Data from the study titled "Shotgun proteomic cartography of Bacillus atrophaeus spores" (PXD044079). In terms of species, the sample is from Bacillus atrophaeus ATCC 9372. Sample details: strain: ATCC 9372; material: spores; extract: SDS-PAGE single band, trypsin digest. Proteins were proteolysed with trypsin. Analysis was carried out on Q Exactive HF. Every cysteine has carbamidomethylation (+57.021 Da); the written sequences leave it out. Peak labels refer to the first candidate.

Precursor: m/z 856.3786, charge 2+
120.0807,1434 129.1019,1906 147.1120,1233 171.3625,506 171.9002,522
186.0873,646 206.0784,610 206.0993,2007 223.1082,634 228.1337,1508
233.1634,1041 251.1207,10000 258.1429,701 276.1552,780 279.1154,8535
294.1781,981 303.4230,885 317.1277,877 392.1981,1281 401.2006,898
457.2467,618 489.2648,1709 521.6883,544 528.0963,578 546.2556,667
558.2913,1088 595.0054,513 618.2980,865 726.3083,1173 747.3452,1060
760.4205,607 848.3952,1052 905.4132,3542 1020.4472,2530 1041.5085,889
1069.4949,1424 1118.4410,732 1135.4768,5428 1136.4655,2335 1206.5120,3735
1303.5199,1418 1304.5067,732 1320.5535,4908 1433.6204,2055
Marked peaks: 120.0807 -> Imm-F, 129.1019 -> y1-H2O, 147.1120 -> y1, 186.0873 -> internal NA, 228.1337 -> internal IN, 251.1207 -> a2, 258.1429 -> y2-H2O, 276.1552 -> y2, 279.1154 -> b2, 392.1981 -> b3, 489.2648 -> y4, 618.2980 -> y5, 747.3452 -> y6, 848.3952 -> y7, 905.4132 -> y8, 1020.4472 -> y9, 1118.4410 -> y10-NH3, 1135.4768 -> y10, 1206.5120 -> y11, 1303.5199 -> y12-NH3, 1320.5535 -> y12, 1433.6204 -> y13
Interpretation: MFINADDGTEENVEK, 0.99
Mods: none; Error: +1.1 ppm; Backbone bonds with an ion: 12 of 14; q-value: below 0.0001; Protein match: Spore membrane component (BATR1942_09340, A0ABM5LYI6); Position in protein: 424-438; Precursor neutral mass: 1710.743 Da; Order taken from the database: M1-F2, N12-V13